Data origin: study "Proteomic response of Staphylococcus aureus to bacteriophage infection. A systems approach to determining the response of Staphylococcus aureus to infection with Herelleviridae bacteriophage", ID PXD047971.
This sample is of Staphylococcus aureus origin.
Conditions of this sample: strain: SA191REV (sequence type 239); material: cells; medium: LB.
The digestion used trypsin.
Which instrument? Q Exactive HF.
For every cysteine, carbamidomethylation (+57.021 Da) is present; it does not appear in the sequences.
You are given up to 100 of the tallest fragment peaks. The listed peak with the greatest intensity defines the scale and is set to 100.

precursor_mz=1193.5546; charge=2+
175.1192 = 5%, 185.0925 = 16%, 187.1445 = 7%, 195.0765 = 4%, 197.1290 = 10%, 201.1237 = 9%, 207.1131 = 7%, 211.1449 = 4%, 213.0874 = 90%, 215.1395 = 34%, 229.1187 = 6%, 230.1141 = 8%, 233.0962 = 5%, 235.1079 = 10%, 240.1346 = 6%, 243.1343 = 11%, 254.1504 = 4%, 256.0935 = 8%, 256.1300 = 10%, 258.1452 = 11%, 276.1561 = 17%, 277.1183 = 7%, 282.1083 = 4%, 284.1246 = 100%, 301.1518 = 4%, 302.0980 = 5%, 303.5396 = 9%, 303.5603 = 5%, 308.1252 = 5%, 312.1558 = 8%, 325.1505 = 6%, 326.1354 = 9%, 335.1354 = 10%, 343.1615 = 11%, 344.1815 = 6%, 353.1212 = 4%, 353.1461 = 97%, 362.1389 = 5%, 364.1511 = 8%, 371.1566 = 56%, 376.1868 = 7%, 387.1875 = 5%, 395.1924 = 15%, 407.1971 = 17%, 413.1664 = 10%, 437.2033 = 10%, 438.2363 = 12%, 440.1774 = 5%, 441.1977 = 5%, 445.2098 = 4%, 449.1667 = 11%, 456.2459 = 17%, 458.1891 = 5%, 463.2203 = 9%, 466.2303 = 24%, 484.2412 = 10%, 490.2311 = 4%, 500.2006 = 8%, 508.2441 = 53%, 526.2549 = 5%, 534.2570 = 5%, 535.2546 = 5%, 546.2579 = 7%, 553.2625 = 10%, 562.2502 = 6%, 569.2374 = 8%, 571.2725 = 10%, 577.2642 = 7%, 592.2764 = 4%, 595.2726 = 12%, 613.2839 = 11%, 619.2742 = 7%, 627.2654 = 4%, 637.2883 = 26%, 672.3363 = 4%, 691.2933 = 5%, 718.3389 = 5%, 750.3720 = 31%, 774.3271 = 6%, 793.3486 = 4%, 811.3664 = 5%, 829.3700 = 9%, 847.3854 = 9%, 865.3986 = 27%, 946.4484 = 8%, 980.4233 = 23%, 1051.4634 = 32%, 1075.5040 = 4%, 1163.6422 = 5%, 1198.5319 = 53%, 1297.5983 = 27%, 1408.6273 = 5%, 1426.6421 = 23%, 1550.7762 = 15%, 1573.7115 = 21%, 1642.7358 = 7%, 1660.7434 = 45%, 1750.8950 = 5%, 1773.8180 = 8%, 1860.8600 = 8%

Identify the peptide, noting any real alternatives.
#1 EIPDASISFEVFADDLETMEK 0.99

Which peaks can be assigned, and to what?
m/z 284.12: int(PDA)
m/z 371.16: int(PDAS)
m/z 508.24: y4
m/z 1198.53: y10
m/z 1660.74: y14
m/z 215.14: a2
m/z 1051.46: y9
m/z 750.37: y6
m/z 865.40: y7
m/z 1297.60: y11
m/z 637.29: y5
m/z 1426.64: y12
m/z 980.42: y8
m/z 1573.71: y13
m/z 407.20: y3
m/z 276.16: y2
m/z 595.27: b6-H2O
m/z 258.15: y2-H2O
m/z 243.13: b2
m/z 449.17: int(FADD)
m/z 613.28: b6
m/z 484.24: int(PDASI)
m/z 571.27: int(PDASIS)
m/z 437.20: b4-H2O
m/z 463.22: int(SFEV)
m/z 847.39: y7-H2O
m/z 1773.82: y15
m/z 1860.86: y16
m/z 364.15: int(SFE)
m/z 619.27: y5-H2O
m/z 1642.74: y14-H2O
m/z 376.19: int(FEV)
m/z 344.18: int(LET)
m/z 1408.63: y12-H2O
m/z 302.10: int(ADD)
m/z 387.19: int(DASI)
m/z 362.14: int(ETM)
m/z 526.25: b5
m/z 490.23: y4-H2O